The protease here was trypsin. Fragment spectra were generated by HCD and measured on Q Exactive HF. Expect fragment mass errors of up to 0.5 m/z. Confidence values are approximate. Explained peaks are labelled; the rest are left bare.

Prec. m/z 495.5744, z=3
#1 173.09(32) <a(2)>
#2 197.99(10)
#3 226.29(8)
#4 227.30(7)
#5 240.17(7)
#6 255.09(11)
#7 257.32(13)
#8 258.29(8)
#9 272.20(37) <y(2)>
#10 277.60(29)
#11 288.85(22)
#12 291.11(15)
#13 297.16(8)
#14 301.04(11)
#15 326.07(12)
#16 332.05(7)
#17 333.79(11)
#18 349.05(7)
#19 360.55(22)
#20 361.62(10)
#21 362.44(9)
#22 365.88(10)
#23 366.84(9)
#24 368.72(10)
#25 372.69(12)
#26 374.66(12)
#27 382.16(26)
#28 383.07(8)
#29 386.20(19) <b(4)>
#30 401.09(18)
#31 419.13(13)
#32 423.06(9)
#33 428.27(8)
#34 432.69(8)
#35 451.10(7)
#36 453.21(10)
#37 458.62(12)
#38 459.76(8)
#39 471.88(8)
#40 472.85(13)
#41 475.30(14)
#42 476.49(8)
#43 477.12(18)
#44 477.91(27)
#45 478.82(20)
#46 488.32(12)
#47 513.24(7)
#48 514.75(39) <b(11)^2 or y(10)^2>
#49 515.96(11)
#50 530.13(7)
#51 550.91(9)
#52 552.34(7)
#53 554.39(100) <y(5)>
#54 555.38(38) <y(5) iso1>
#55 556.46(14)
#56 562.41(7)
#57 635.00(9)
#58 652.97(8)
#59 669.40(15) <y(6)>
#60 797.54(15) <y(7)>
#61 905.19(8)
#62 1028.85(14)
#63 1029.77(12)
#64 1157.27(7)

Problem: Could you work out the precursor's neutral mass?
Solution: Computed: 1483.701 Da. Method: (m/z − 1.00728) × 3.

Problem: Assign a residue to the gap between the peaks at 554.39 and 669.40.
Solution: Spacing 115.01 -> aspartate (D), residue mass 115.03.

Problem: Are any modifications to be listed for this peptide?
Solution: None.

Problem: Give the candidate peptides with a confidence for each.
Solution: AEQGASGSQDPGKPR, probability 99%

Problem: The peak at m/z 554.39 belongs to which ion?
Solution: The ion y(5) gives the peak at m/z 554.39; it corresponds to the last 5 residues (PGKPR), charge 1+.

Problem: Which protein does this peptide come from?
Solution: Myosin light chain kinase 2, skeletal/cardiac muscle (MYLK2, Q9H1R3), residues 113 to 127.

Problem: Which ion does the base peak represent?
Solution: You are looking at y(5) at m/z 554.39, which corresponds to the last 5 residues (PGKPR), charge 1+.

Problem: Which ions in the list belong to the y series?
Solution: y2, y5, y6 and y7.